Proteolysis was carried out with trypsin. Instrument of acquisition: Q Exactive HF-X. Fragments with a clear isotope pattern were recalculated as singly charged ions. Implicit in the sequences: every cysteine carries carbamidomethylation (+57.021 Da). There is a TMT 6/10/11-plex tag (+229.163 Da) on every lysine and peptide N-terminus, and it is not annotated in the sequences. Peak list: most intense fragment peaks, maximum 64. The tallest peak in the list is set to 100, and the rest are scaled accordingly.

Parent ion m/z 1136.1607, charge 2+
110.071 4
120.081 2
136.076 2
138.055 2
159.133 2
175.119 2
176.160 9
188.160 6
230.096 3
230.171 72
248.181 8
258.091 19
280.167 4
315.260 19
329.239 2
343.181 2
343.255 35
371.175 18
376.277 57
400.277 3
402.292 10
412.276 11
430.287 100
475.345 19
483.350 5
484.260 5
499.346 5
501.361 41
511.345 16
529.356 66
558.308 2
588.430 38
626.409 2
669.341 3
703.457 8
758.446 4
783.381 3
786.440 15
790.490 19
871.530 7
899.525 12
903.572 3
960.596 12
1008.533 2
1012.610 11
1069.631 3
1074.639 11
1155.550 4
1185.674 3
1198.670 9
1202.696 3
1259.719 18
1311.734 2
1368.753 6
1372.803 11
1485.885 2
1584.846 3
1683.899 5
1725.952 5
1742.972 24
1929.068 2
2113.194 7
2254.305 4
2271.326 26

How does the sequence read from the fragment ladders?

Neutral mass 2270.307 Da (precursor m/z 1136.1607, 2+).

y series read C-terminus first; origin at water plus a proton (19.018):
y1 376.277: +357.259 = K(+229.16)
y2 475.345: +99.068 = V
y3 588.430: +113.085 = L/I
y4 703.457: +115.027 = D
y5 790.490: +87.033 = S
y6 903.572: +113.082 = L/I
y7 960.596: +57.024 = G
y8 1074.639: +114.043 = N
y9 1202.696: +128.057 = Q
y10 1259.719: +57.023 = G
y11 1372.803: +113.084 = L/I
y12 1485.885: +113.082 = L/I
y14 1742.972: +257.087 = possibly C(+57.02) + P, or E + Q (order not shown)
y? 1929.068: +186.096 = possibly W, or S + V (order not shown)
MH+ exceeds the last y ion by 342.25, corresponding to L/I with the terminal +229.16

b ions: N-terminus first, starting mass one proton (1.007):
b1 343.255: +342.248 = L/I with the terminal +229.16
b2 430.287: +87.032 = S
b3 529.356: +99.069 = V
b4 626.409: +97.053 = P
b5 786.440: +160.031 = C(+57.02)
b6 899.525: +113.085 = L/I
b7 1012.610: +113.085 = L/I
b8 1069.631: +57.021 = G
b10 1311.734: +242.103 = possibly N + Q (order not shown)
b11 1368.753: +57.019 = G
b? 1683.899: +315.146 = a stretch of undetermined residues
Subtract the last b ion from the whole peptide (MH+, less water): 569.40 = a stretch of undetermined residues

It matches LSVPCILGQNGISDLVK, which is 2270.307 Da by calculation. The steps do not tell L from I, so the letters chosen there are not shown by the ladders.

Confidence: 99%
Assigned peaks: PC-CO internal at 230.096 | tag ion at 230.171 | PC internal at 258.091 | a1 at 315.260 | b1 at 343.255 | PCI internal at 371.175 | y1 at 376.277 | a2 at 402.292 | b2-H2O at 412.276 | b2 at 430.287 | y2 at 475.345 | PCIL internal at 484.260 | a3 at 501.361 | b3-H2O at 511.345 | b3 at 529.356 | y3 at 588.430 | b4 at 626.409 | PCILGQ internal at 669.341 | y4 at 703.457 | a5 at 758.446 | b5 at 786.440 | y5 at 790.490 | a6 at 871.530 | b6 at 899.525 | y6 at 903.572 | y7 at 960.596 | b7 at 1012.610 | b8 at 1069.631 | y8 at 1074.639 | y9-NH3 at 1185.674 | y9 at 1202.696 | y10 at 1259.719 | b10 at 1311.734 | b11 at 1368.753 | y11 at 1372.803 | y12 at 1485.885 | b14 at 1683.899 | y14-NH3 at 1725.952 | y14 at 1742.972 | y16 at 1929.068 | parent at 2271.326